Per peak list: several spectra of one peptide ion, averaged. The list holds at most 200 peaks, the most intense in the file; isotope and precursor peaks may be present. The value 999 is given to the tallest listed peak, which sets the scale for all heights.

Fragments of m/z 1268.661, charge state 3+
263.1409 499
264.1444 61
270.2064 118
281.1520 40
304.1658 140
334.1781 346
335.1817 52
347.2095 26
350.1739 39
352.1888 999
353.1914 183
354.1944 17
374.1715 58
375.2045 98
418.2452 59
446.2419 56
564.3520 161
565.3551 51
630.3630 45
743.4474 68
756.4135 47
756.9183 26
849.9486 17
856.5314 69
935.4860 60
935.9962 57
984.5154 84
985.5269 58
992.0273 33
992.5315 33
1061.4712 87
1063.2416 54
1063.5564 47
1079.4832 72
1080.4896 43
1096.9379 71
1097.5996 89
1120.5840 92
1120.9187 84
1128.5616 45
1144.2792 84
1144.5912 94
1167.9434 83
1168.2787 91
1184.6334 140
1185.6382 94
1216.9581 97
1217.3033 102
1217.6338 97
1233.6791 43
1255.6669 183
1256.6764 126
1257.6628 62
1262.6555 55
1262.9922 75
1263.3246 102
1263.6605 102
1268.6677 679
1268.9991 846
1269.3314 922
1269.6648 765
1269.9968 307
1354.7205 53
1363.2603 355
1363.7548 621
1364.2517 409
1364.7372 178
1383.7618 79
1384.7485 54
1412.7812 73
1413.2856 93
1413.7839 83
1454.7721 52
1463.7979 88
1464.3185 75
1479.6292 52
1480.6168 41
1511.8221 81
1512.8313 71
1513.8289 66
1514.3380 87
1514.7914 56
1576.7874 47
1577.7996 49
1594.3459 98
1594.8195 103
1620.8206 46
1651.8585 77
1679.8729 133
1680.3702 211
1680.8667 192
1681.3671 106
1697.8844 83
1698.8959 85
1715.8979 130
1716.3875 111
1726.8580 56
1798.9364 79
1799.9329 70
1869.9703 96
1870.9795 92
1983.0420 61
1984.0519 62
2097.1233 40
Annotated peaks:
564.35	y4
984.52	y8
1097.60	y9
1184.63	y10
1255.67	y11
1383.76	y12
1511.82	y14
756.41	y14^2
1697.88	y16
1798.94	y17
1869.97	y18
935.49	y18^2
1983.04	y19
992.03	y19^2
1363.26	y25^2
1412.78	y26^2
1679.87	y31^2
304.17	b3
375.20	b4
446.24	b5
1079.48	b11
1620.82	b32^2
1061.47	b11-H2O
347.21	a4
418.25	a5
1262.66	p-H2O^3
1268.67	p^3
630.36	int PYKQI
743.45	int PYKQII
565.36	y4 M+1
756.92	y14^2 M+1
936.00	y18^2 M+1
985.53	y8 M+1
992.53	y19^2 M+1
1080.49	b11 M+1
1185.64	y10 M+1
1256.68	y11 M+1
1257.66	y11 M+2
1262.99	p-H2O^3 M+1
1263.32	p-H2O^3 M+2
1263.66	p-H2O^3 M+3
1269.00	p^3 M+1
1269.33	p^3 M+2
1269.66	p^3 M+3
1363.75	y25^2 M+1
1364.25	y25^2 M+2
1364.74	y25^2 M+3
1384.75	y12 M+1
1413.29	y26^2 M+1
1413.78	y26^2 M+2
1512.83	y14 M+1
1513.83	y14 M+2
1680.37	y31^2 M+1
1680.87	y31^2 M+2
1681.37	y31^2 M+3
1698.90	y16 M+1
1799.93	y17 M+1
1870.98	y18 M+1
1984.05	y19 M+1
Putative IDs:
  GVFAAGDC(cam)TTVPYKQIIIATGEGAKASLSAFDYLIR [good]
Modified residues: carbamidomethylation on C8
Source protein: Alkyl hydroperoxide reductase subunit F (ahpF, P35340)
Position in protein: 482-517
Order not shown by the fragments: G1-F3, G6-T10, P12-I17, G21-E22, G23-A24, S29-D32, Y33-R36

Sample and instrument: The material is from Escherichia coli. Fragmented using HCD.